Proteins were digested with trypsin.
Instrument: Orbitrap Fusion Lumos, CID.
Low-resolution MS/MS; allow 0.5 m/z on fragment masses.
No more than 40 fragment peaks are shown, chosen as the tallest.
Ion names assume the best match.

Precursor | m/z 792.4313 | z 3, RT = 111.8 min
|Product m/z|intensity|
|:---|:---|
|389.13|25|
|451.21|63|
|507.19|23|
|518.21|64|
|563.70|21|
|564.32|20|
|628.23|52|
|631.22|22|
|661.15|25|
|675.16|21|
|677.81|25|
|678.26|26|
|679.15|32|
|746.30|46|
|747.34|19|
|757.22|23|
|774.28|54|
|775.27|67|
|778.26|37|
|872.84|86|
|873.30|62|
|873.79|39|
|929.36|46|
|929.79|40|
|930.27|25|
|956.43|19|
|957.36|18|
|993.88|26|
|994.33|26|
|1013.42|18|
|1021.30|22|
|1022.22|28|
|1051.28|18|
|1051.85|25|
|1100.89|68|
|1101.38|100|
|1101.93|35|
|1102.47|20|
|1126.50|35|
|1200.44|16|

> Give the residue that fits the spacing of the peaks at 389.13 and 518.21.
The difference is 129.08, which corresponds to glutamate (E), residue mass 129.04.

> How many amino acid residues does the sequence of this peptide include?
18 residues in total.

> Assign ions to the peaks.
y3 +DVR (389.13) | y4 +E (518.21) | y5 +L (631.22) | y6 +F (778.26) | y8 +DQ (1021.30) | b4 (746.30) | b6 +PL (956.43) | b7 +G (1013.42) | b7^2 (507.19) | b8 +L (1126.50) | b8^2 (563.70) | b9^2 +E (628.23) | b10^2 +V (678.26) | b13^2 +DQF (872.84) | b14^2 +L (929.36) | b15^2 +E (994.33) | b16^2 +D (1051.85) | b17^2 +V (1101.38) | b4 13C (747.34)

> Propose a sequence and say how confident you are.
1. [TMTpro]-LAQEPLGLEVDQFLEDVR | 0.99

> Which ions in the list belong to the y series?
y3, y4, y5, y6 and y8.

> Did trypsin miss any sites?
The peptide contains none.